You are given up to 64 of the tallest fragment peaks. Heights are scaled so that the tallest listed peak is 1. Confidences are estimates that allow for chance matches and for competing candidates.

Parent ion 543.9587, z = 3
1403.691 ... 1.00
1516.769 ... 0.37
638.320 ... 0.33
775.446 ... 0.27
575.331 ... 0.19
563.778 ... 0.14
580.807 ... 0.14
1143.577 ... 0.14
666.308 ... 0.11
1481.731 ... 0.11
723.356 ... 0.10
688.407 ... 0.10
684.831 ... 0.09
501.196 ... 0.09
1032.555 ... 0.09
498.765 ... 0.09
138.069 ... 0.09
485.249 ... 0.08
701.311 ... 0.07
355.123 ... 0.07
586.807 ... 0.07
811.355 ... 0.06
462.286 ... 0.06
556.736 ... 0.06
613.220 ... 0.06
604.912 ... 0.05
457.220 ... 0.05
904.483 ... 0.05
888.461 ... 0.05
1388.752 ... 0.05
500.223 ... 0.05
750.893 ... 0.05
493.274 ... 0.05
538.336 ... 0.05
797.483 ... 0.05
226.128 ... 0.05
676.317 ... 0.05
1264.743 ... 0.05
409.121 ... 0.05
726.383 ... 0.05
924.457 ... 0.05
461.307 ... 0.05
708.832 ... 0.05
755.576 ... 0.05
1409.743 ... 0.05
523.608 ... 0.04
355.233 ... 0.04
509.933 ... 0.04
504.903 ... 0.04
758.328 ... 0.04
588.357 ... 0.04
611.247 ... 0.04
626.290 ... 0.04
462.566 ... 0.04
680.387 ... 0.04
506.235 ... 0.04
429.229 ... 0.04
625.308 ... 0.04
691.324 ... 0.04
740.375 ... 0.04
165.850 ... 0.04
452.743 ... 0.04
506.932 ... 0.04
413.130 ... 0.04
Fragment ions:
| m/z | ion |
|---|---|
| 355.233 | b3 |
| 452.743 | y7 2+ |
| 501.196 | internal DQQE |
| 575.331 | y4 |
| 580.807 | y9 2+ |
| 638.320 | y10 2+ |
| 688.407 | y5 |
| 726.383 | b6 |
| 775.446 | y6 |
| 904.483 | y7 |
| 924.457 | b8-H2O |
| 1032.555 | y8 |
| 1143.577 | y9-NH3 |
| 1403.691 | y11 |
| 1516.769 | y12 |
Proposed sequence: IIQDQQESLNKWK (very high, 99%)
Share of listed intensity explained: 51%; Backbone bonds with an ion: 9 of 12

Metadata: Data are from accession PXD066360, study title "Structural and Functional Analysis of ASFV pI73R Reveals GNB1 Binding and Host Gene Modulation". Sampled organism(s): Sus scrofa domesticus. The study characterises the African swine fever virus protein pI73R in wild boar lung cells. Cells overexpressing pI73R-GFP or GFP alone were compared by whole-proteome analysis, and GFP-trap affinity purification was used to map pI73R interactors in mock-infected and ASFV-infected cells. Sample details: strain: WSL (wild boar lung cell line); material: cells; genotype: overexpression of ASFV pI73R-GFP. The peptides result from digestion with trypsin. The mass spectrometer used for acquisition was timsTOF Pro.